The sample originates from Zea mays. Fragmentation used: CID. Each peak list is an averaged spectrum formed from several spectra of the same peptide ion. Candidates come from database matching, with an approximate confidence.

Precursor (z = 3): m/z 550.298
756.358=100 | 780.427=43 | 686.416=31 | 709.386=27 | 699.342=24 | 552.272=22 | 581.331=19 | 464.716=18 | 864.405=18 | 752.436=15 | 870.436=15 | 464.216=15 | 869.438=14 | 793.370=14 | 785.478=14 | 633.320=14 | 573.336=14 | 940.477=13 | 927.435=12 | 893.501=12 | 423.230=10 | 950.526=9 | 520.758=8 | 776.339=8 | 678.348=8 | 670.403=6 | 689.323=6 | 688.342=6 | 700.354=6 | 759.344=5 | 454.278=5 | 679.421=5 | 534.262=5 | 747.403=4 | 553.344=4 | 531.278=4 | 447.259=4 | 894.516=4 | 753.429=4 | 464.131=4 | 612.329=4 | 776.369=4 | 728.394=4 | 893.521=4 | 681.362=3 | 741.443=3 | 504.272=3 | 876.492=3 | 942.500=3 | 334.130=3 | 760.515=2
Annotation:
423.230 → y3 +FTR
552.272 → y4 +E
699.342 → y5 +F
756.358 → y6 +G
869.438 → y7 +L
940.477 → y8 +A
581.331 → b5
709.386 → b6 +Q
780.427 → b7 +A
893.521 → b8 +L
447.259 → b8^2
950.526 → b9 +G
534.262 → y4-H2O
876.492 → b8-NH3
678.348 → b12-H2O^2
553.344 → a5
752.436 → a7
700.354 → y5 iso1
753.429 → a7 iso1
870.436 → y7 iso1
Match: VDRPLQALGFEFTR, very high, 99%
Bonds covered: 7 of 13; Residues the ladder does not order: V1-L5, F12-R14